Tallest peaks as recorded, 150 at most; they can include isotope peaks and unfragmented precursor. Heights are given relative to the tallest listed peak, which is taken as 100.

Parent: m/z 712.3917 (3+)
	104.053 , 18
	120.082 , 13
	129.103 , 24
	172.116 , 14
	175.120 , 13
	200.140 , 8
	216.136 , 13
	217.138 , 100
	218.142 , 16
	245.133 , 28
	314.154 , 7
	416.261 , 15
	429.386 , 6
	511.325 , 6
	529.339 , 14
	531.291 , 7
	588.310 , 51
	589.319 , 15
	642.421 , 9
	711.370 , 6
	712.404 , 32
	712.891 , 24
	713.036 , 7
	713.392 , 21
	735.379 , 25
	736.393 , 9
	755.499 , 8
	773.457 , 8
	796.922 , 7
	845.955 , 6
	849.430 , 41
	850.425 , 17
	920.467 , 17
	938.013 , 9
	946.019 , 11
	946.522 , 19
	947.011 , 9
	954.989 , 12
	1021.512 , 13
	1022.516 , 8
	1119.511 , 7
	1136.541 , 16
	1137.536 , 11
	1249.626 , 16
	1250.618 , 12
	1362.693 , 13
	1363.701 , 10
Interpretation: MISISKLLLDTANFGDQLR
Posterior probability: 99%
Modified residues: none
Chemical formula: C94H159N25O29S
Theoretical neutral mass: 2134.1456 Da
Share of listed intensity explained: 67%
Bond coverage: 13 of 18
Protein: Mycofactocin maturase MftC (SAMN02745219_03069, A0A1M6L758)
Precursor neutral mass: 2134.153 Da
Marked peaks: 104.053: imm M; 120.082: imm F; 175.120: y1; 216.136: int(SK); 217.138: a2; 218.142: a2 iso1; 245.133: b2; 314.154: b3-H2O; 416.261: y3; 531.291: y4; 588.310: y5; 735.379: y6; 773.457: b7; 845.955: y15^2; 849.430: y7; 920.467: y8; 946.019: y17^2; 946.522: y17^2 iso1; 1021.512: y9; 1022.516: y9 iso1; 1119.511: y10-NH3; 1136.541: y10; 1137.536: y10 iso1; 1249.626: y11; 1250.618: y11 iso1; 1362.693: y12; 1363.701: y12 iso1

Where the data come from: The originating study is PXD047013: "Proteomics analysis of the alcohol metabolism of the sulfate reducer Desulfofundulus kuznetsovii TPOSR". The biological source of the sample is Desulfofundulus sp. TPOSR. Cell pellets sonicated in Tris-HCl, reduced (DTT), denatured (urea), alkylated (acrylamide), protein aggregation capture on magnetic beads, trypsin digestion, C8 cleanup; nanoLC C18 50 min gradient, Orbitrap Exploris 480 MS/MS, label-free quantification. Conditions of this sample: strain: TPOSR (DSM 110707); genome: GCF_011393055.1; material: cells; treatment: lactate (20 mM) as electron donor; time: mid-exponential phase. Digest: trypsin. Precursors were fragmented using HCD; instrument: Orbitrap Exploris 480.